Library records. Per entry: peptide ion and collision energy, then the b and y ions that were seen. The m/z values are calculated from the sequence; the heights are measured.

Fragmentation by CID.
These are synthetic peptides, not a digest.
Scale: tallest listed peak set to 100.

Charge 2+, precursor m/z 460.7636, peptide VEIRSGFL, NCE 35
132.102	3	y1
229.118	40	b2
279.170	6	y2
342.202	4	b3
346.708	1	y6^2+
395.216	10	b7^2+
423.224	7	y4
498.303	12	b4
579.325	11	y5
585.336	2	b5
642.357	9	b6
692.409	100	y6
789.425	33	b7
821.452	8	y7

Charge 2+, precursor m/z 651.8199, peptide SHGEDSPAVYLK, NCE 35
225.098	27	b2
260.197	3	y2
282.120	4	b3
411.162	7	b4
423.260	17	y3
440.693	2	b9^2+
522.329	6	y4
526.189	14	b5
578.767	3	b11^2+
593.366	3	y5
608.304	18	y11^2+
613.221	9	b6
690.419	8	y6
777.451	22	y7
781.311	4	b8
880.380	16	b9
892.477	15	y8
1021.520	10	y9
1043.443	11	b10
1078.542	100	y10
1156.527	11	b11

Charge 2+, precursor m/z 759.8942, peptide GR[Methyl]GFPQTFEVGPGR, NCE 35
228.146	3	b2
285.167	2	b3
329.193	4	y3
381.201	2	y7^2+
386.215	16	y4
432.235	5	b4
453.235	2	b8^2+
485.283	37	y5
517.756	4	b9^2+
529.288	6	b5
544.280	12	y10^2+
567.291	2	b10^2+
595.801	9	b11^2+
614.326	5	y6
617.814	3	y11^2+
644.328	8	b12^2+
646.325	4	y12^2+
657.347	7	b6
672.838	3	b13^2+
731.383	100	y13^2+
862.442	9	y8
905.463	6	b8
990.500	4	y9
1034.505	54	b9
1087.553	43	y10
1133.574	23	b10
1190.595	10	b11
1234.621	17	y11
1291.643	20	y12
1344.670	5	b13

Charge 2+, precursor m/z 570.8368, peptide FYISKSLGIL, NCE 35
245.186	2	y2
302.207	3	y3
311.139	43	b2
415.292	5	y4
424.223	14	b3
448.747	3	b8^2+
497.303	5	y9^2+
502.324	3	y5
505.289	31	b9^2+
511.255	5	b4
630.419	9	y6
639.350	6	b5
717.451	50	y7
726.382	3	b6
830.535	100	y8
839.466	10	b7
896.488	8	b8
993.598	2	y9
1009.572	15	b9